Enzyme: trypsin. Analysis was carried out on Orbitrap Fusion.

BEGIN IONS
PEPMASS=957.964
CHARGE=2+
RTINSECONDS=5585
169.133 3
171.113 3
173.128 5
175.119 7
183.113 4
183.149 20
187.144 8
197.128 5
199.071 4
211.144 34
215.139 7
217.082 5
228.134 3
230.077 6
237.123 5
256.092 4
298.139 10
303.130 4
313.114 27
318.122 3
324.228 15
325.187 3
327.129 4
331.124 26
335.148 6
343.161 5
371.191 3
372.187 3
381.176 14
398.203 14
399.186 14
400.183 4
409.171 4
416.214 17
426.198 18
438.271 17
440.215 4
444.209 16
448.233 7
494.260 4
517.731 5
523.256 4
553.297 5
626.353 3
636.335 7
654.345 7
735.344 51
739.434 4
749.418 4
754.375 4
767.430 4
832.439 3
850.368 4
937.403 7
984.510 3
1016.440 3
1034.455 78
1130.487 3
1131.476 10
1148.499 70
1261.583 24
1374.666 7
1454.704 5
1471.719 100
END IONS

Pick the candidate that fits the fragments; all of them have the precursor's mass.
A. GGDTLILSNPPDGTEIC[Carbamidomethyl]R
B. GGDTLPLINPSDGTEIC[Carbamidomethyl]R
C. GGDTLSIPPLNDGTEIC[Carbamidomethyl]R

B - GGDTLPLINPSDGTEIC[Carbamidomethyl]R.

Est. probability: 99%
Matched peaks: {"y1": 175.119, "y2": 335.148, "y3": 448.233, "y6": 735.344, "y7": 850.368, "y8": 937.403, "y9": 1034.455, "y9++": 517.731, "y10": 1148.499, "y11": 1261.583, "y12": 1374.666, "y13": 1471.719, "b3": 230.077, "b4": 331.124, "b5": 444.209, "b7": 654.345, "b8": 767.430, "y2-NH3": 318.122, "y9-H2O": 1016.440, "y10-H2O": 1130.487, "y10-NH3": 1131.476, "y13-NH3": 1454.704, "b4-H2O": 313.114, "b5-H2O": 426.198, "b7-H2O": 636.335, "b8-H2O": 749.418, "a4": 303.130, "a5": 416.214, "a7": 626.353, "a8": 739.434, "int. LP-CO": 183.149, "int. TL-CO": 187.144, "int. TL-H2O": 197.128, "int. DT-H2O": 199.071, "int. LP": 211.144, "int. TL": 215.139, "int. DT": 217.082, "int. IN": 228.134, "int. LPL": 324.228, "int. INP": 325.187, "int. PLIN": 438.271}